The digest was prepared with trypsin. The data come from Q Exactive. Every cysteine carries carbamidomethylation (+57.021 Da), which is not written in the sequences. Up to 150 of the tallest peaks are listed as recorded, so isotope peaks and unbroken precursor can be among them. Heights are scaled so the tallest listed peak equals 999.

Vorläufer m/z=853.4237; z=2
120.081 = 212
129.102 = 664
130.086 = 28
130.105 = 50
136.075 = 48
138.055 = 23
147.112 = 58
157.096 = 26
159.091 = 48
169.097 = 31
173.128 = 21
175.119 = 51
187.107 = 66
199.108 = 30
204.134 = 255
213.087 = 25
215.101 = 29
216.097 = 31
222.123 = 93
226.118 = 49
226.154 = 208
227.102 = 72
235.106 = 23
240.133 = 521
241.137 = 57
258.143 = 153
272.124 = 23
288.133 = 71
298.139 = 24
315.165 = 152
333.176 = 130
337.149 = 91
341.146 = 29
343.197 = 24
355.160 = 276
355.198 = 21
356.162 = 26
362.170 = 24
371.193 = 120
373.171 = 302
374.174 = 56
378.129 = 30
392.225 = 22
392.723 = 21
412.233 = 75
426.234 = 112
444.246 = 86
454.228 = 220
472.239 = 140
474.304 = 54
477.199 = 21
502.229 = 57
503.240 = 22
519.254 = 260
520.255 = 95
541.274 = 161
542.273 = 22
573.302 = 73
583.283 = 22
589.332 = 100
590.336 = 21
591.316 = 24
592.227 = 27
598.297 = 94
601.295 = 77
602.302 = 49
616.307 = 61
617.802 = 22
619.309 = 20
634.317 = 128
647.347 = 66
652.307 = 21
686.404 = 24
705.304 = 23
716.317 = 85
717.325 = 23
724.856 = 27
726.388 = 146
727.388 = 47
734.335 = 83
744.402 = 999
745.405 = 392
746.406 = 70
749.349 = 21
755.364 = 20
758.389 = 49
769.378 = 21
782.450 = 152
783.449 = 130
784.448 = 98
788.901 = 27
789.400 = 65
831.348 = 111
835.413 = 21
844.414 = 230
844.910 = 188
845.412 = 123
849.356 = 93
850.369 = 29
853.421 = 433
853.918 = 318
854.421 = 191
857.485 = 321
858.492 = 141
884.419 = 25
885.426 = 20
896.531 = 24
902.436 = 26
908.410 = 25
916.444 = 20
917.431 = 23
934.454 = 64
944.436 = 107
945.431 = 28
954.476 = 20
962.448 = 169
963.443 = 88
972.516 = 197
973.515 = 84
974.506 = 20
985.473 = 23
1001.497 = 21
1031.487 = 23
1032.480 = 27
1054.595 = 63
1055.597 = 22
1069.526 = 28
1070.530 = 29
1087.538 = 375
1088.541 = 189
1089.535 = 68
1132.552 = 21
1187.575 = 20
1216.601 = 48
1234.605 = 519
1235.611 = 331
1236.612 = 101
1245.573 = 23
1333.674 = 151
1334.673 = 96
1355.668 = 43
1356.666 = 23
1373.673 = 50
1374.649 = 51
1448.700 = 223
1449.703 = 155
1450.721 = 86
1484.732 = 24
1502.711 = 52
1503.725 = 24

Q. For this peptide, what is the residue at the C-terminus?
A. Lysine [K].

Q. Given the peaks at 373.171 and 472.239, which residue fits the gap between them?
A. Difference 99.068, in line with valine (V) (residue mass 99.068).

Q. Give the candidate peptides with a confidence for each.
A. EKDVFDDIPKWEGK
Probability correct: 0.99

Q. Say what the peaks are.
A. 744.402 (y6) | 129.102 (y1-H2O) | 240.133 (b2-H2O) | 1234.605 (y10) | 853.421 (parent++) | 745.405 (y6 13C) | 1087.538 (y9) | 1235.611 (y10 13C) | 857.485 (y7) | 853.918 (parent++ 13C) | 373.171 (b3) | 355.160 (b3-H2O) | 519.254 (y4) | 204.134 (y2) | 844.414 (parent-H2O++) | 1448.700 (y12) | 454.228 (b4-H2O) | 120.081 (Imm-F) | 226.154 (int. PK) | 972.516 (y8) | 854.421 (parent++ 13C2) | 1088.541 (y9 13C) | 844.910 (parent-H2O++ 13C) | 962.448 (b8) | 541.274 (int. PKWE) | 1449.703 (y12 13C) | 258.143 (b2) | 315.165 (y3-H2O) | 1333.674 (y11) | 726.388 (y6-H2O) | 858.492 (y7 13C) | 472.239 (b4) | 333.176 (y3) | 845.412 (parent-H2O++ 13C2) | 831.348 (b7-H2O) | 944.436 (b8-H2O) | 1236.612 (y10 13C2) | 1334.673 (y11 13C) | 520.255 (y4 13C) | 598.297 (int. PKWEG) | 849.356 (b7) | 963.443 (b8 13C) | 444.246 (a4) | 716.317 (b6-H2O) | 973.515 (y8 13C) | 734.335 (b6) | 601.295 (b5-H2O) | 412.233 (int. PKW) | 746.406 (y6 13C2) | 1089.535 (y9 13C2) | 647.347 (y5) | 187.107 (y2-NH3) | 934.454 (a8) | 147.112 (y1) | 241.137 (b2-H2O 13C) | 502.229 (y4-NH3) | 374.174 (b3 13C) | 1502.711 (b12) | 130.105 (y1-H2O 13C) | 1373.673 (b11) | 602.302 (b5-H2O 13C) | 159.091 (Imm-W) | 1216.601 (y10-H2O) | 727.388 (y6-H2O 13C) | 1355.668 (b11-H2O) | 378.129 (int. FDD) | 215.101 (int. DV) | 1070.530 (y9-H2O 13C) | 1069.526 (y9-H2O) | 130.086 (y1-NH3) | 788.901 (y13++) | 724.856 (y12++) | 356.162 (b3-H2O 13C) | 343.197 (int. KDV) | 362.170 (int. DVF) | 1503.725 (b12 13C) | 717.325 (b6-H2O 13C) | 1356.666 (b11-H2O 13C) | 542.273 (int. PKWE 13C) | 617.802 (y10++) | 477.199 (int. DVFD) | 619.309 (b5)